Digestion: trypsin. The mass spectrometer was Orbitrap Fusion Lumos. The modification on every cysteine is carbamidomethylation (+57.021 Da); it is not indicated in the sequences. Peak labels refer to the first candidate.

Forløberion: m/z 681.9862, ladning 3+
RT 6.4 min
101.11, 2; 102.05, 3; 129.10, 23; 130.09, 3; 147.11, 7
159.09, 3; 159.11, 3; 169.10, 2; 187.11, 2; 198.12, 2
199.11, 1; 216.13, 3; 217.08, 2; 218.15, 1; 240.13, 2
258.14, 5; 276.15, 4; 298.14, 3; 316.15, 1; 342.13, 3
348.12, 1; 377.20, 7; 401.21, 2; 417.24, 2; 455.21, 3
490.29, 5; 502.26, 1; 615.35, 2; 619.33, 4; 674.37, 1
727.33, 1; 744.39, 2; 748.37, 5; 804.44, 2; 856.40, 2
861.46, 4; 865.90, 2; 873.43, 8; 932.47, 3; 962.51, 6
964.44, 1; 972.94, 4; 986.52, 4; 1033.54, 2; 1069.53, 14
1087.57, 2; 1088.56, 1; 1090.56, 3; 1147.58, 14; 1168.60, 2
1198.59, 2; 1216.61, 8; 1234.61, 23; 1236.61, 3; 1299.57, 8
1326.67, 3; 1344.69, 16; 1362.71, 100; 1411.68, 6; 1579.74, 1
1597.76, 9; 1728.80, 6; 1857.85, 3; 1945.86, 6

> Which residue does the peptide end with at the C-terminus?
Lysine [K].

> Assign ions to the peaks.
- 101.11: K immonium
- 102.05: E immonium
- 129.10: y1-H2O
- 130.09: y1-NH3
- 147.11: y1
- 159.09: W immonium
- 159.11: a2
- 169.10: b2-H2O
- 187.11: b2
- 218.15: y2
- 298.14: b3-H2O
- 316.15: b3
- 348.12: int. SEM
- 417.24: y4
- 674.37: y6
- 856.40: y14-NH3^2
- 932.47: y8
- 964.44: y16-NH3^2
- 972.94: y16^2
- 1069.53: y9
- 1168.60: y10
- 1411.68: y12
- 1579.74: y13-H2O
- 1597.76: y13
- 1728.80: y14
- 1857.85: y15

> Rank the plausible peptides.
VSEMWNEVHEEKEQAAK
Estimated probability: 99%
Other candidates: none
Likely also present: KSGGATIEELTEK/2 at m/z 681.86, with b2 216.13, y2 276.15, y3 377.20, b5 401.21, y4 490.29, b6 502.26, b7 615.35, y5 619.33, b8 744.39, y6 748.37, y7 861.46, b9 873.43, y8 962.51, y9 1033.54, y10 1090.56, y11 1147.58, b12 1216.61, y12 1234.61